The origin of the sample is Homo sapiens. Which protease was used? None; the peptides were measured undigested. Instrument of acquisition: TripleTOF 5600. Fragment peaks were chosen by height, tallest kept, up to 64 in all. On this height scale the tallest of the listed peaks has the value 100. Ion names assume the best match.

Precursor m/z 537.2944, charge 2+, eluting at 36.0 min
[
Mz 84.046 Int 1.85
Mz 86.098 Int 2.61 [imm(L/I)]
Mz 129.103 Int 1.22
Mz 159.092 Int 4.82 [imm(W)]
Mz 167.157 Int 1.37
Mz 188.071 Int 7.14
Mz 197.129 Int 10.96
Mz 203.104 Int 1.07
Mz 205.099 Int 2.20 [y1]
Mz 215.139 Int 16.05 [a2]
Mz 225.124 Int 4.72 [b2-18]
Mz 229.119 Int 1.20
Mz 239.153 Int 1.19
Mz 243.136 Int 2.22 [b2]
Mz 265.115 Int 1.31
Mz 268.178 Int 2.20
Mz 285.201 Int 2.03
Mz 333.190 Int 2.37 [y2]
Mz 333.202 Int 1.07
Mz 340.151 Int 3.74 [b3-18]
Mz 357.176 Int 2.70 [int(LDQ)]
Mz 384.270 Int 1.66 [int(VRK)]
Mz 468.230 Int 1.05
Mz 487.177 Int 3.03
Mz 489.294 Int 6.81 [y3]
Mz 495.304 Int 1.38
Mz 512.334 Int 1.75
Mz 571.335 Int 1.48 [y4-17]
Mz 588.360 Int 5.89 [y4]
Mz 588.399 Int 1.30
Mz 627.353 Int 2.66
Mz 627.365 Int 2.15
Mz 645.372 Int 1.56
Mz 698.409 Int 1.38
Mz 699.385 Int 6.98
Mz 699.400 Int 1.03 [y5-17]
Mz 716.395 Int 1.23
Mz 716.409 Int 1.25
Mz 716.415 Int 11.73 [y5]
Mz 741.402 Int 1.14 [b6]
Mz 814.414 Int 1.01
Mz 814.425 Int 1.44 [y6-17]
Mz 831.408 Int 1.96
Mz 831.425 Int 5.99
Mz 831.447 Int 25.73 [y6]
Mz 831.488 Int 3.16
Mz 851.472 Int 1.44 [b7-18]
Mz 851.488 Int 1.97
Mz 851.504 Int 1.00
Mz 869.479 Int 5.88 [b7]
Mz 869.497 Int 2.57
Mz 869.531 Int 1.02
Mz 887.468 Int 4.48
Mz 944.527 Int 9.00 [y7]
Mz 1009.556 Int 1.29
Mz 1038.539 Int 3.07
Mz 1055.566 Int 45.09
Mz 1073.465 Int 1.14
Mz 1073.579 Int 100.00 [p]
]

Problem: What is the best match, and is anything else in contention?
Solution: ELDQVRKW
Match probability: 99%
Lower-ranked matches: none in contention

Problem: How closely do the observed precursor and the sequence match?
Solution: Since the calculated m/z is 537.2905, the error works out to +7.2 ppm.

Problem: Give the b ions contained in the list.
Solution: b2, b6 and b7.

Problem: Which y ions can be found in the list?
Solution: y1, y2, y3, y4, y5, y6 and y7.

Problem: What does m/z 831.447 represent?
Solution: It is y6 at m/z 831.447: the last 6 residues (DQVRKW), charge 1+.